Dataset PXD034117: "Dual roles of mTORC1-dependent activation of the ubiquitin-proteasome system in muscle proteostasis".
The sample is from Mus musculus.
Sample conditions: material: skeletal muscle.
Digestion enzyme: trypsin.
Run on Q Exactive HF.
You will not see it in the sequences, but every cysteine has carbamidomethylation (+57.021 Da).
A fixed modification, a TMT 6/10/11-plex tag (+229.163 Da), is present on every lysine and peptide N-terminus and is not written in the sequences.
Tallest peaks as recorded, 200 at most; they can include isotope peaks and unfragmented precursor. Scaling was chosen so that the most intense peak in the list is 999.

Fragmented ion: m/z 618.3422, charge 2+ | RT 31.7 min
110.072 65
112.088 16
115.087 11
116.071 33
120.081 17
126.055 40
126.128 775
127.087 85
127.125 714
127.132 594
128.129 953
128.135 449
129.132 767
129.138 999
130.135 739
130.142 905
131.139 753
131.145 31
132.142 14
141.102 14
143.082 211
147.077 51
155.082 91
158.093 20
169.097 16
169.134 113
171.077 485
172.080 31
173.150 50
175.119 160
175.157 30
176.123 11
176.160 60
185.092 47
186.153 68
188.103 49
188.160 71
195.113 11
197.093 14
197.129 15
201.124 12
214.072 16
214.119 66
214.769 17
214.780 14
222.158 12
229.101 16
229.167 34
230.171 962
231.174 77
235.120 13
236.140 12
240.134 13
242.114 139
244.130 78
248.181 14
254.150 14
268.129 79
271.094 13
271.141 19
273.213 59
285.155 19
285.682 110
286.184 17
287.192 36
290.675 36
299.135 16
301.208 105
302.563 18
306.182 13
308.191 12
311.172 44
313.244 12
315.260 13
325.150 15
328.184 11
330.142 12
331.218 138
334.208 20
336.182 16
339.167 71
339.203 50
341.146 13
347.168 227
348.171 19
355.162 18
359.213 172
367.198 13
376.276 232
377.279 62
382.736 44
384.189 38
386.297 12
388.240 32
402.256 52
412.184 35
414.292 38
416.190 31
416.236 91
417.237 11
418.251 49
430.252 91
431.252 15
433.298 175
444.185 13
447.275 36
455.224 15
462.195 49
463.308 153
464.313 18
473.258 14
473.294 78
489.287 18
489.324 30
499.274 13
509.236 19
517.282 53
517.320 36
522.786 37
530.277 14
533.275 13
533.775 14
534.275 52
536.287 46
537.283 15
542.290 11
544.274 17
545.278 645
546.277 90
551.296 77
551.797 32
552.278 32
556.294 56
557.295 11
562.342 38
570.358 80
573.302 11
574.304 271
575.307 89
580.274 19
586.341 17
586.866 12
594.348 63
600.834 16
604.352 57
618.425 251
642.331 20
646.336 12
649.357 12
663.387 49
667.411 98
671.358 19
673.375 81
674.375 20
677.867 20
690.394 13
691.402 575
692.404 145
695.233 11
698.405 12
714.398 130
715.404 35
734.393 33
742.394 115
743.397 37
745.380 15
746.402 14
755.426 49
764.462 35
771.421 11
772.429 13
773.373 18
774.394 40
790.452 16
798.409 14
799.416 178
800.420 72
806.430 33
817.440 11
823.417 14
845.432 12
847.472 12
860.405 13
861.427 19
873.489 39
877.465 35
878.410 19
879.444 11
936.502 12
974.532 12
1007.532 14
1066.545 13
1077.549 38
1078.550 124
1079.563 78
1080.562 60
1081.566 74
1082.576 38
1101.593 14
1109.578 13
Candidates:
1. EADPMSK: almost certain, 99%
Modifications: only the fixed ones | Theoretical neutral mass: 1234.6633 Da | Precursor error: +5.3 ppm | Bonds covered: 6 of 6 | Taxon: Mus musculus | Measured neutral mass: 1234.670 Da | Stretches of unproven order: none
Fragment assignments: 129.138 reporter ion; 230.171 tag ion; 128.129 reporter ion; 130.142 reporter ion; 126.128 reporter ion; 129.132 reporter ion; 131.139 reporter ion; 130.135 reporter ion; 127.125 reporter ion; 545.278 b3; 127.132 reporter ion; 691.402 y4; 128.135 reporter ion; 376.276 y1; 359.213 b1; 463.308 y2; 692.404 y4 13C; 331.218 a1; 430.252 b2; 546.277 b3 13C; 231.174 tag ion 13C; 594.348 y3; 377.279 y1 13C; 517.282 a3; 402.256 a2; 877.465 y6; 806.430 y5; 131.145 reporter ion; 642.331 b4; 773.373 b5; 464.313 y2 13C; 745.380 a5; 431.252 b2 13C; 132.142 reporter ion 13C; 860.405 b6